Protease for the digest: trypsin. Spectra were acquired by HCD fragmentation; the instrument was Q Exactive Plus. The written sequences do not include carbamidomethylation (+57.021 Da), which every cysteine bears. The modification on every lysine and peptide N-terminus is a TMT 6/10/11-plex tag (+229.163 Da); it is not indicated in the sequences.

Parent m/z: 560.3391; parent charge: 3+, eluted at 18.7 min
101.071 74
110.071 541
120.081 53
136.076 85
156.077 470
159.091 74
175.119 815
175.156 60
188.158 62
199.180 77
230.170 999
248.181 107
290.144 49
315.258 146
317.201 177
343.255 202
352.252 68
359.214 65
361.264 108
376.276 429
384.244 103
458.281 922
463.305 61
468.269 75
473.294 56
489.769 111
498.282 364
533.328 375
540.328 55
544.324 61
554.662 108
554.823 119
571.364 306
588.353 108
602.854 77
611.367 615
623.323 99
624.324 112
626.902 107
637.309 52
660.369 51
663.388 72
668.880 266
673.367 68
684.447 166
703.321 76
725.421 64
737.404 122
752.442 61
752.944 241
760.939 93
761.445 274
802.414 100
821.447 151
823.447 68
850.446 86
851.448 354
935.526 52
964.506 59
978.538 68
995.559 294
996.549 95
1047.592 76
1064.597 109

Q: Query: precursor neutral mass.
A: In daltons, 1677.995, from (m/z − 1.00728) × 3.

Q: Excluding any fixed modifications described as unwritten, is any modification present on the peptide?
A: Yes, namely deamidation on N2.

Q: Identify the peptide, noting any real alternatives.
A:
#1 IN(deam)LIPNKHDR | 99%

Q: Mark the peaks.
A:
110.071: H immonium
175.119: y1
230.170: tag ion
290.144: y2
315.258: a1
343.255: b1
458.281: b2
489.769: y6-NH3 2+
498.282: y6 2+
554.662: prec-NH3 3+
554.823: y7 2+
571.364: b3
602.854: y8-NH3 2+
611.367: y8 2+
626.902: b7 2+
660.369: y9-NH3 2+
668.880: y9 2+
684.447: b4
752.944: b9 2+
821.447: internal PNKHD
978.538: y6-NH3
995.559: y6